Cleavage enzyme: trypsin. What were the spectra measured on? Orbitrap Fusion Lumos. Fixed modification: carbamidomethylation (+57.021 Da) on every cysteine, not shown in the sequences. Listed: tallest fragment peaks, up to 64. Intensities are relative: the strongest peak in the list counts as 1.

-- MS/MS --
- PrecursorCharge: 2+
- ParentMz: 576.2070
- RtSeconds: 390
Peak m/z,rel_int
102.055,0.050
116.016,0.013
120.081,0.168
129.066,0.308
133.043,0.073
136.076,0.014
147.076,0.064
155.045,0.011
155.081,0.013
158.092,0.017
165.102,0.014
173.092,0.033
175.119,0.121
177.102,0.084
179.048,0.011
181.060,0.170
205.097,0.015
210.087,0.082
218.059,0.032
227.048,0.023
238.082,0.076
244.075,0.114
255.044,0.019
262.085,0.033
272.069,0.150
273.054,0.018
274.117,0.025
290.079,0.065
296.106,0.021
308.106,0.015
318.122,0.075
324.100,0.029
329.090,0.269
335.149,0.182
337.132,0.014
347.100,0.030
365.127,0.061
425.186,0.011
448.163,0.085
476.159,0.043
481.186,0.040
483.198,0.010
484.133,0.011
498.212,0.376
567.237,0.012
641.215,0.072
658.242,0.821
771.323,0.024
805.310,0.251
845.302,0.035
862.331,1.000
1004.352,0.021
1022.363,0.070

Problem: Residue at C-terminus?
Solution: R, arginine.

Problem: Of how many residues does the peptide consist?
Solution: Length: 8 residues.

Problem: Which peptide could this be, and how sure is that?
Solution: ECGFCYCR
Reliability: 0.99

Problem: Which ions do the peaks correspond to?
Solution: [(175.119, "y1"), (335.149, "y2"), (498.212, "y3"), (658.242, "y4"), (805.310, "y5"), (862.331, "y6"), (1022.363, "y7"), (290.079, "b2"), (347.100, "b3"), (158.092, "y1-NH3"), (318.122, "y2-NH3"), (481.186, "y3-NH3"), (641.215, "y4-NH3"), (845.302, "y6-NH3"), (272.069, "b2-H2O"), (329.090, "b3-H2O"), (476.159, "b4-H2O"), (102.055, "a1"), (262.085, "a2"), (177.102, "internal-GF-CO"), (205.097, "internal-GF"), (218.059, "internal-CG"), (296.106, "internal-CY-CO"), (308.106, "internal-FC"), (324.100, "internal-CY"), (365.127, "internal-CGF"), (484.133, "internal-CYC"), (120.081, "imm F"), (133.043, "imm C(cam)"), (136.076, "imm Y")]

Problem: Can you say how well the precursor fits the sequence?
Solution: We calculate m/z 576.2070, so the error is 0.0 ppm.

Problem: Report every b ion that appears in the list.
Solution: b2 and b3.

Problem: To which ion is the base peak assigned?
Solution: m/z 862.331: y6, the last 6 residues (GFCYCR), charge 1+.